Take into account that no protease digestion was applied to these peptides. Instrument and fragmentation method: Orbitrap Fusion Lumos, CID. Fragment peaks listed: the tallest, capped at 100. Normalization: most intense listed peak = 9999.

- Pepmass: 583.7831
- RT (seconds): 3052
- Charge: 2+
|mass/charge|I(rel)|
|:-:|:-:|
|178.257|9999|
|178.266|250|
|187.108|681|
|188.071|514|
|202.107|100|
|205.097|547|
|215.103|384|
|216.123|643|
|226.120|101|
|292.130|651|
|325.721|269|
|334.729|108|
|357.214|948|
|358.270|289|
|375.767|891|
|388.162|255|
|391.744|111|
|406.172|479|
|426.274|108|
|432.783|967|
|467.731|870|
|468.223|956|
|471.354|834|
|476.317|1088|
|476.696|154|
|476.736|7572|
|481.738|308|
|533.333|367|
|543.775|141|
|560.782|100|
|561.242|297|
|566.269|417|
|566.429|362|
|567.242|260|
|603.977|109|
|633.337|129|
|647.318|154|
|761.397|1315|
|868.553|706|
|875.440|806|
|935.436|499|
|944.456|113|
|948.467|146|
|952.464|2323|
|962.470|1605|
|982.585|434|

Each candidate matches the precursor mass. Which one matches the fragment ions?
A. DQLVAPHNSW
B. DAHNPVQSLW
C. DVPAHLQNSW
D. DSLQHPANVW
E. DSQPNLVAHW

The answer is DVPAHLQNSW, option C.

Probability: 0.99
Fragment assignments:
  205.097 y1
  292.130 y2
  406.172 y3
  647.318 y5
  952.464 y8
  476.736 y8(2+)
  215.103 b2
  633.337 b6
  761.397 b7
  875.440 b8
  962.470 b9
  481.738 b9(2+)
  388.162 y3-H2O
  935.436 y8-NH3
  467.731 y8-H2O(2+)
  468.223 y8-NH3(2+)
  944.456 b9-H2O
  187.108 a2